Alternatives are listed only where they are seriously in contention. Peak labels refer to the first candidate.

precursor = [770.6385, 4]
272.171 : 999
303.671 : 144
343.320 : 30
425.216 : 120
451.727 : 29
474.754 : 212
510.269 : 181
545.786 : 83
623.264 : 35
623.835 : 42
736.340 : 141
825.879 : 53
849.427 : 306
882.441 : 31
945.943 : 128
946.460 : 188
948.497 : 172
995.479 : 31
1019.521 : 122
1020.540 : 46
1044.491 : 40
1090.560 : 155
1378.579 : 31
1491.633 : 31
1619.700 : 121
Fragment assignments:
y2 272.171
y9 1044.491
y17²⁺ 945.943
y18²⁺ 995.479
b6 623.264
b7 736.340
b8 849.427
b8²⁺ 425.216
b9 948.497
b9²⁺ 474.754
b10 1019.521
b10²⁺ 510.269
b11 1090.560
b11²⁺ 545.786
b13²⁺ 623.835
Candidate peptides: {"DAHPMAILVAAVGALSAFYHDSLDINDPR": 0.90}
Modified residues: none | Calculated monoisotopic mass: 3078.5233 Da | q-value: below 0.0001 | Observed mass: 3078.525 Da | Order not shown by the fragments: D1-A6, A14-H20, D21-D27, P28-R29

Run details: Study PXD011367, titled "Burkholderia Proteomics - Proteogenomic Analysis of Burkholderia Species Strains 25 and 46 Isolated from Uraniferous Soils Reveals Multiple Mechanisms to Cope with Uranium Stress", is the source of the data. The sample originates from Burkholderia sp. H5.7(2011). Sample details: strain: SRS-46; genome: SAMN08567954; material: cells; treatment: untreated (no uranium); dose: 0 µM uranium; time: 1 day; medium: 4 M medium with 0.04% yeast extract. Enzyme used for proteolysis: trypsin. The measurements were made on Q Exactive.